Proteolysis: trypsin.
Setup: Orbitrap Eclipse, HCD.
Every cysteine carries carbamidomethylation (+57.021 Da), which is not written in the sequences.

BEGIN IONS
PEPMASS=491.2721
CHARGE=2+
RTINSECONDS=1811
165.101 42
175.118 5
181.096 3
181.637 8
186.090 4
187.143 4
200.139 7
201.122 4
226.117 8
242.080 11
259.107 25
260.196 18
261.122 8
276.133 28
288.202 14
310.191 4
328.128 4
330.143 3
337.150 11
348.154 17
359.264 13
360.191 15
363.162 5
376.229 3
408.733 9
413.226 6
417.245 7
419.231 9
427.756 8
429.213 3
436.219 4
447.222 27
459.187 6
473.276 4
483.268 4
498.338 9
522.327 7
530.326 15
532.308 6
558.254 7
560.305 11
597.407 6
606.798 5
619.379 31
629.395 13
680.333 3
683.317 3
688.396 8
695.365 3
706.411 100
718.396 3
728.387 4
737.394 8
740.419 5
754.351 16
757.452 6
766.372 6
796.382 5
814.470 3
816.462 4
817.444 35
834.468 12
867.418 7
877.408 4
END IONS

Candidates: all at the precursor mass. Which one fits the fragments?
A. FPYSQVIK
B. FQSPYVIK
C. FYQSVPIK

Answer: B

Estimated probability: 0.99
Peak assignments:
706.411	y6
817.444	y7-NH3
619.379	y5
276.133	b2
447.222	internal SPYV
259.107	b2-NH3
260.196	y2
348.154	internal SPY
360.191	internal PYV
359.264	y3
834.468	y7
408.733	y7-H2O^2
261.122	internal PY
688.396	y6-H2O
522.327	y4
363.162	b3
310.191	y5^2
816.462	y7-H2O
473.276	internal PYVI
330.143	internal SPY-H2O